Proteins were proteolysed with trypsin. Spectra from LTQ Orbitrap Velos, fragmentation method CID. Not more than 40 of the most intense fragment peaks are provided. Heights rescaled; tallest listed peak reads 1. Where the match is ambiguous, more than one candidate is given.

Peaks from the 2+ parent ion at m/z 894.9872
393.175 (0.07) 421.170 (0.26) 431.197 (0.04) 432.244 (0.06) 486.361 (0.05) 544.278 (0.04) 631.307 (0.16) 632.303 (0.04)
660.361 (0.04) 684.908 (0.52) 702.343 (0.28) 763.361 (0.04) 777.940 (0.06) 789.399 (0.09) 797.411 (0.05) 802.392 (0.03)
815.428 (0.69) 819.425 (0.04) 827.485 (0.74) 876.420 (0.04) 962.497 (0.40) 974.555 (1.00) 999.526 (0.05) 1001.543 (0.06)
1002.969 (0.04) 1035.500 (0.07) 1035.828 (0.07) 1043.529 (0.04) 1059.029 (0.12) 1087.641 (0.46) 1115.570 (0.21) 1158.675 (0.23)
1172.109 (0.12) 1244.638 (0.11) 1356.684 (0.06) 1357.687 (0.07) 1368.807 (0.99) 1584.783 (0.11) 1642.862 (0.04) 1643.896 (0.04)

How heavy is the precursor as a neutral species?
Computed: 1787.960 Da. Method: (m/z − 1.00728) × 2.

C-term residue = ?
K, lysine.

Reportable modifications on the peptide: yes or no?
No modifications to list.

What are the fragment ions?
y(4) at 486.36, y(7) at 827.49, y(8) at 974.56, y(9) at 1087.64, y(10) at 1158.68, y(12) at 1368.81, y(12)(2+) at 684.91, y(14)(2+) at 777.94, b(4) at 421.17, b(6) at 631.31, b(7) at 702.34, b(8) at 815.43, b(9) at 962.50, b(15) at 1642.86, b(8)-H2O at 797.41, a(4) at 393.18

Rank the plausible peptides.
1. YAGEPLALFPEDLLLK (99%)